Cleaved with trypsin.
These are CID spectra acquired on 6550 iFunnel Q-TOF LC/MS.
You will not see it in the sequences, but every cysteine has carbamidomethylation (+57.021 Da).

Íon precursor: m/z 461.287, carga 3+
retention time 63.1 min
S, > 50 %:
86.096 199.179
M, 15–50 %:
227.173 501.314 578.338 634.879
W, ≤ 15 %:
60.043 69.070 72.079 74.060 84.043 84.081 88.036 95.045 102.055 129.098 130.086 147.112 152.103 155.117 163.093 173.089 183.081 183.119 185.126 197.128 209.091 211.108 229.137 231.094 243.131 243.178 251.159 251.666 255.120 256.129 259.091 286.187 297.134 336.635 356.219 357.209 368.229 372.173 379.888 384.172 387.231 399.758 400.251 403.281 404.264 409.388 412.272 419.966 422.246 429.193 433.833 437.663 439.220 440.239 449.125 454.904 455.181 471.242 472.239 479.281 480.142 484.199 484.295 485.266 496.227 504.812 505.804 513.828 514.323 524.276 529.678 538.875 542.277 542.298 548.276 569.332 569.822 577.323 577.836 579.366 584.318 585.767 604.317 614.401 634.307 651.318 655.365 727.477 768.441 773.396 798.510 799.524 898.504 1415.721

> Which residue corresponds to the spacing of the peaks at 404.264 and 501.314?
Between the peaks lies a gap of 97.050, matching proline (P), for which the residue mass is 97.053.

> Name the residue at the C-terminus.
Arginine, symbol R.

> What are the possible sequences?
ILEEVALIPTKR, 99%

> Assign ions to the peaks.
404.26 → y3
501.31 → y4
251.16 → y4++
614.40 → y5
727.48 → y6
798.51 → y7
399.76 → y7++
513.83 → y9++
578.34 → y10++
634.88 → y11++
227.17 → b2
356.22 → b3
485.27 → b4
584.32 → b5
655.37 → b6
768.44 → b7
286.19 → y2-NH3
387.23 → y3-NH3
484.30 → y4-NH3
504.81 → y9-H2O++
569.33 → y10-H2O++
569.82 → y10-NH3++
199.18 → a2
185.13 → internal AL
231.09 → internal EE-CO
243.13 → internal LE
259.09 → internal EE
372.17 → internal LEE
429.19 → internal EEVA
471.24 → internal LEEV
72.08 → immonium V
74.06 → immonium T
84.08 → immonium K-NH3
86.10 → immonium L/I
102.06 → immonium E

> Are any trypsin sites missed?
No cut occurred after K11, so the count is 1.

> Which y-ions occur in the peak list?
y3, y4, y5, y6, y7, y9, y10 and y11.

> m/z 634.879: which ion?
The identity of the m/z 634.879 peak is y11++: the last 11 residues (LEEVALIPTKR), charge 2+.

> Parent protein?
40S ribosomal protein S17-4 (L484_027227, W9S189, Morus notabilis), residues 34 to 45.